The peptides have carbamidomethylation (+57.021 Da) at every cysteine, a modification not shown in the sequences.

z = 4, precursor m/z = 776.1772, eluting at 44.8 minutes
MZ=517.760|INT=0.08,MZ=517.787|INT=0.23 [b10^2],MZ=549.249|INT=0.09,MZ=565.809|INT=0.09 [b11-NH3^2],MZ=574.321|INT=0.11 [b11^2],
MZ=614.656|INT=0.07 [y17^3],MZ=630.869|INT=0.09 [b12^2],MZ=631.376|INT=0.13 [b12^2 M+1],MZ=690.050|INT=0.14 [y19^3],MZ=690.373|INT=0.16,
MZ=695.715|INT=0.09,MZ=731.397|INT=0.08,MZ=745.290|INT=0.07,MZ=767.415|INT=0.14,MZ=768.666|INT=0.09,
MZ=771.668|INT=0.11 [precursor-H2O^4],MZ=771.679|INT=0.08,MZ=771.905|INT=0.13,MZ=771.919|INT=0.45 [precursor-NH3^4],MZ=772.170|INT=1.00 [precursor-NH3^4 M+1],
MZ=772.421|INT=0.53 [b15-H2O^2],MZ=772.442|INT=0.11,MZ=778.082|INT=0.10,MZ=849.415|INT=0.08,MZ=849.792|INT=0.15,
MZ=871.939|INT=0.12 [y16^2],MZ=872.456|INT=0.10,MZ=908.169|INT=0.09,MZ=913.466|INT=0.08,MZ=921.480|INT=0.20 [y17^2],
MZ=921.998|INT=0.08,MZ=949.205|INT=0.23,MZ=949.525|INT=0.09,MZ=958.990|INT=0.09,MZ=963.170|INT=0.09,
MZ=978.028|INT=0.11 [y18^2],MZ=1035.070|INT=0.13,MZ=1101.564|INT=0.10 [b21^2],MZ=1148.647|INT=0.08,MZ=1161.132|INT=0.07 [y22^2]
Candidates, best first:
1) QEIGKPQPGVLLVSDDRPSANHLVGLYAK 0.60

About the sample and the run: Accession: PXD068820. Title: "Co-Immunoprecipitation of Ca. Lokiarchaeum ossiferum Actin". Sampled organism(s): Candidatus Lokiarchaeum ossiferum. Digestion enzyme: trypsin. Measurements were performed with timsTOF HT as the instrument.